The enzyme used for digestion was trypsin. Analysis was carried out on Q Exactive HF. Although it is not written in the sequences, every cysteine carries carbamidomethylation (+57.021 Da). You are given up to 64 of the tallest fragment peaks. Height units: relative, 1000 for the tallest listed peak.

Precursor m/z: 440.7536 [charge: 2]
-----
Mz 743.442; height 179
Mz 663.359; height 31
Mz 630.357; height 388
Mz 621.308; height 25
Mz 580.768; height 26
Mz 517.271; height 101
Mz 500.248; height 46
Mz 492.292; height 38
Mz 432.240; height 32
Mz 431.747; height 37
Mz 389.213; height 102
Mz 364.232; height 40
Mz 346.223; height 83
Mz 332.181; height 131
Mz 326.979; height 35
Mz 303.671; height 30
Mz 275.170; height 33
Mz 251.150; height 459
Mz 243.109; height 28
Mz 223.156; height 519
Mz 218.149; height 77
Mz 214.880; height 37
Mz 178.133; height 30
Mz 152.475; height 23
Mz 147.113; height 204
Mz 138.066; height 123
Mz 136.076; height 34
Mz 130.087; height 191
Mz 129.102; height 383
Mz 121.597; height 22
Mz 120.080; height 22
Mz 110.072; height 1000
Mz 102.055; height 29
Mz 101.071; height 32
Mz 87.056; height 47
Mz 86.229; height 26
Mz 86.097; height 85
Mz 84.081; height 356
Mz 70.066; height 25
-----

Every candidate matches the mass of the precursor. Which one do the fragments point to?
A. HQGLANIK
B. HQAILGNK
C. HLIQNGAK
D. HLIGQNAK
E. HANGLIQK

Answer: C (HLIQNGAK). Matched b and y fragment ions: 3 for A, 2 for B, 13 for C, 9 for D and 4 for E.

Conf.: 99%
What each peak is: y1 147.113; y2 218.149; y3 275.170; y4 389.213; y5 517.271; y6 630.357; y7 743.442; b2 251.150; b3 364.232; b4 492.292; b5²⁺ 303.671; b6 663.359; b6²⁺ 332.181; y1-H2O 129.102; y1-NH3 130.087; y5-NH3 500.248; b3-H2O 346.223; a2 223.156; precursor-H2O²⁺ 431.747; precursor-NH3²⁺ 432.240; internal QN 243.109; imm. K-NH3 84.081; imm. L/I 86.097; imm. N 87.056; imm. Q 101.071; imm. H 110.072